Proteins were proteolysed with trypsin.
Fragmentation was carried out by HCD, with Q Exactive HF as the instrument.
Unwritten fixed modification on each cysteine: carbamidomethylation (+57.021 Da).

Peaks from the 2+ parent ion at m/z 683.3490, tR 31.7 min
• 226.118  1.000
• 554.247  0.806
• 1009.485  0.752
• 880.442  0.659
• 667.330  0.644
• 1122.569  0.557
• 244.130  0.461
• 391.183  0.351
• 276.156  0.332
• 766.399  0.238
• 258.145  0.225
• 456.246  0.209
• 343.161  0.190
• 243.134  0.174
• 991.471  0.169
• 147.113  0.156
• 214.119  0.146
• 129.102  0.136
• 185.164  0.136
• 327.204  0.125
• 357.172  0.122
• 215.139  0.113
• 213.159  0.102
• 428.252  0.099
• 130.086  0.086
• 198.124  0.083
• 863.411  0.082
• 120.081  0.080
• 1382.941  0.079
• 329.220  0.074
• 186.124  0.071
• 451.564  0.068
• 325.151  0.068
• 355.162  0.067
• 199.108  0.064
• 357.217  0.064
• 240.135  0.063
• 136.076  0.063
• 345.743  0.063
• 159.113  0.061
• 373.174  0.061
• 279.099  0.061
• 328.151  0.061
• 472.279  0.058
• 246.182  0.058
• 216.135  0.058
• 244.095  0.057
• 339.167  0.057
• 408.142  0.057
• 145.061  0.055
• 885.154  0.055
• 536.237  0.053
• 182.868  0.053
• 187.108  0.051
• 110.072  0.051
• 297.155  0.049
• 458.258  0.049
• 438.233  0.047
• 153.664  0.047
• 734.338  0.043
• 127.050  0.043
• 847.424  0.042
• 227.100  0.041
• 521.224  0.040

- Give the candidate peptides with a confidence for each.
  GSVLENVIYDEK (99%)

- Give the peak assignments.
  127.050 = b2-H2O | 129.102 = y1-H2O | 130.086 = y1-NH3 | 136.076 = Imm-Y | 145.061 = b2 | 147.113 = y1 | 159.113 = internal-SV-CO | 185.164 = internal-VL-CO | 186.124 = internal-NV-CO | 187.108 = internal-SV | 213.159 = internal-VL | 214.119 = internal-NV | 215.139 = internal-LE-CO | 216.135 = a3 | 226.118 = b3-H2O | 243.134 = internal-LE | 244.095 = internal-EN | 244.130 = b3 | 258.145 = y2-H2O | 276.156 = y2 | 279.099 = internal-YD | 325.151 = internal-ENV-H2O | 327.204 = internal-NVI | 329.220 = a4 | 343.161 = internal-ENV | 357.217 = b4 | 373.174 = y3-H2O | 391.183 = y3 | 408.142 = internal-YDE | 456.246 = internal-VLEN | 521.224 = internal-IYDE | 536.237 = y4-H2O | 554.247 = y4 | 667.330 = y5 | 766.399 = y6 | 863.411 = y7-NH3 | 880.442 = y7 | 991.471 = y8-H2O | 1009.485 = y8 | 1122.569 = y9

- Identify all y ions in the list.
  y1, y2, y3, y4, y5, y6, y7, y8 and y9.